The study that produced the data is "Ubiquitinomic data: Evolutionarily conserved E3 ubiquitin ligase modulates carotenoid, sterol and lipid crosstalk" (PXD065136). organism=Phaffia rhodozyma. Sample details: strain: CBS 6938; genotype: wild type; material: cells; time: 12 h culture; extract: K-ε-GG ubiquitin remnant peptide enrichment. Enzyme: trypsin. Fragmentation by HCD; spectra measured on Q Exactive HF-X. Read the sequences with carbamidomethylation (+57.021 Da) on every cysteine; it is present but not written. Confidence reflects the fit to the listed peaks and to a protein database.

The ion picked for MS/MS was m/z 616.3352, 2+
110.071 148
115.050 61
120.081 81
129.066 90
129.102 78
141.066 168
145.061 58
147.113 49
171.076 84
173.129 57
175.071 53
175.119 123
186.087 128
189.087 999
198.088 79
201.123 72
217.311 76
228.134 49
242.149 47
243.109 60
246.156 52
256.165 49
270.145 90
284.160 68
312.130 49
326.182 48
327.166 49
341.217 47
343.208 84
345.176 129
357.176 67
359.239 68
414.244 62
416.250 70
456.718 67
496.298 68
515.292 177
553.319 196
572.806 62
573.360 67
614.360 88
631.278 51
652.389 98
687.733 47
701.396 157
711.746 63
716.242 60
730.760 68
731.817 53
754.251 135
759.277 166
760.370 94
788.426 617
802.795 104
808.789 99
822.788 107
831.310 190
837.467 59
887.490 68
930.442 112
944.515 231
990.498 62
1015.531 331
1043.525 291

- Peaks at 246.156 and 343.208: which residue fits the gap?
  They sit 97.052 apart, and that matches proline (P) (residue mass 97.053).

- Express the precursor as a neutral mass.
  (m/z − 1.00728) × 2 = 1230.656 Da.

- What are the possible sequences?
  SSLGVSSVTAPAR
Match confidence: 0.99

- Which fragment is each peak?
  * 175.071 = b2+
* 175.119 = y1+
* 246.156 = y2+
* 270.145 = b3-H2O+
* 326.182 = y3-NH3+
* 327.166 = b4-H2O+
* 343.208 = y3+
* 345.176 = b4+
* 414.244 = y4+
* 515.292 = y5+
* 614.360 = y6+
* 701.396 = y7+
* 788.426 = y8+
* 887.490 = y9+
* 944.515 = y10+

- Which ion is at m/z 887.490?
  m/z 887.490 is assigned as y9+, that is, the last 9 residues (VSSVTAPAR), charge 1+.

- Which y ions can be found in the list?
  y1, y2, y3, y4, y5, y6, y7, y8, y9 and y10.

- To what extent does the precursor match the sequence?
  Theoretical m/z = 616.3357, thus error = -0.8 ppm.